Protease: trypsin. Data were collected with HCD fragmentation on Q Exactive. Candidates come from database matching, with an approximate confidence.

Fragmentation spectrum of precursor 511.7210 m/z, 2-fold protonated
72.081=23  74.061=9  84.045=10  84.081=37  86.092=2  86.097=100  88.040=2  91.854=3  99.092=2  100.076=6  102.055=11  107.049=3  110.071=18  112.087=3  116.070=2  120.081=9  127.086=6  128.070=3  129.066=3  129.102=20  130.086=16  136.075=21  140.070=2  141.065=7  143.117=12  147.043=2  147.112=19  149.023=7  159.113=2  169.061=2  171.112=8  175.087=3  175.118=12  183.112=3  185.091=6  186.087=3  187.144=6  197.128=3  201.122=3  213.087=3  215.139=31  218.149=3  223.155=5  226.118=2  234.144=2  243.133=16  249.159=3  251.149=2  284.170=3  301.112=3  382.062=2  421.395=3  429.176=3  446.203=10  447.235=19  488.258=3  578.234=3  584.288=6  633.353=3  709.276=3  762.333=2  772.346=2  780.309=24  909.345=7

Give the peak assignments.
175.118 → y1 +R
578.234 → y4 +NC[Carbamidomethyl]E
709.276 → y5 +M
780.309 → y6 +A
909.345 → y7 +E
243.133 → b2 +IE
215.139 → a2
84.045 → Imm-E-H2O
86.097 → Imm-L/I
102.055 → Imm-E
112.087 → Imm-R-NH3

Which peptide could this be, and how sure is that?
IEAMNC[Carbamidomethyl]ER [secure]

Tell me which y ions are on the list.
y1, y4, y5, y6 and y7.

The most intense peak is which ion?
Peak at m/z 86.097, assigned Imm-L/I: the immonium ion of leucine or isoleucine.

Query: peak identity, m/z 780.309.
mz=780.309; ion=y6; description=the last 6 residues (AMNCER), charge 1+

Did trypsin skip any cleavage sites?
No missed cleavages.